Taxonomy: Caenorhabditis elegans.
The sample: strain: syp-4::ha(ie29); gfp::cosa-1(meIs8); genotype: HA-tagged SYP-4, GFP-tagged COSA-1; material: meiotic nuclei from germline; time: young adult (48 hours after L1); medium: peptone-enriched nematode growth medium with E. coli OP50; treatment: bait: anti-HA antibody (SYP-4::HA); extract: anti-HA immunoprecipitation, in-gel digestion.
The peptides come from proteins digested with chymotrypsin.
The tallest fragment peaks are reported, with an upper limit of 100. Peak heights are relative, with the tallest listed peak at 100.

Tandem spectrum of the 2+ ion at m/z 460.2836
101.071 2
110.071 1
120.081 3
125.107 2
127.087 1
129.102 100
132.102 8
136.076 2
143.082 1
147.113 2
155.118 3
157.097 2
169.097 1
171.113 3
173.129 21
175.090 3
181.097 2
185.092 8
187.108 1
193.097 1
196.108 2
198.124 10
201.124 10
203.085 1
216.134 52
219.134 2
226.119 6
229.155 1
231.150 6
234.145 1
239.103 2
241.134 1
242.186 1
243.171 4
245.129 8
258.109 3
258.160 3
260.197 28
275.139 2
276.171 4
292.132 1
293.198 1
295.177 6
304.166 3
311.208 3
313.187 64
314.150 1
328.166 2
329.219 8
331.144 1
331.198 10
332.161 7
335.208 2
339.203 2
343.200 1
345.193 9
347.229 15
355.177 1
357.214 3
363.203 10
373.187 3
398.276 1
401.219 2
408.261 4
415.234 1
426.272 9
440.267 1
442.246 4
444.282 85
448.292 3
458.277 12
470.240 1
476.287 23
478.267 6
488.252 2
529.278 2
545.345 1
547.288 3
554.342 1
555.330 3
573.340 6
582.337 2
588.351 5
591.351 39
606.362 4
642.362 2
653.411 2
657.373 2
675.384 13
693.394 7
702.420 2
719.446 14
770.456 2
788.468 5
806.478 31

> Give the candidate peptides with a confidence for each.
1. LSKFPSKL - 0.99

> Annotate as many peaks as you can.
444.28 -> y4; 313.19 -> int. PSK; 216.13 -> int. SK; 591.35 -> y5; 806.48 -> y7; 260.20 -> y2; 476.29 -> b4; 173.13 -> a2; 347.23 -> y3; 719.45 -> y6; 458.28 -> b4-18; 198.12 -> int. SK-18; 201.12 -> b2; 363.20 -> int. SKF; 426.27 -> y4-18; 345.19 -> int. SKF-18; 245.13 -> int. FP; 185.09 -> int. PS; 329.22 -> b3; 132.10 -> y1; 332.16 -> int. FPS; 295.18 -> int. PSK-18; 573.34 -> b5; 788.47 -> b7; 243.17 -> y2-17; 276.17 -> int. KF; 448.29 -> a4; 311.21 -> b3-18; 120.08 -> imm(F); 555.33 -> b5-18; 702.42 -> y6-17; 157.10 -> int. PS-28; 770.46 -> b7-18; 642.36 -> b6-18; 314.15 -> int. FPS-18; 242.19 -> y2-18; 545.35 -> a5

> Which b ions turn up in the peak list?
b2, b3, b4, b5 and b7.

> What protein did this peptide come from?
Alanine--glyoxylate aminotransferase 2, mitochondrial (CELE_T09B4.8, O02158), residues 91 to 98.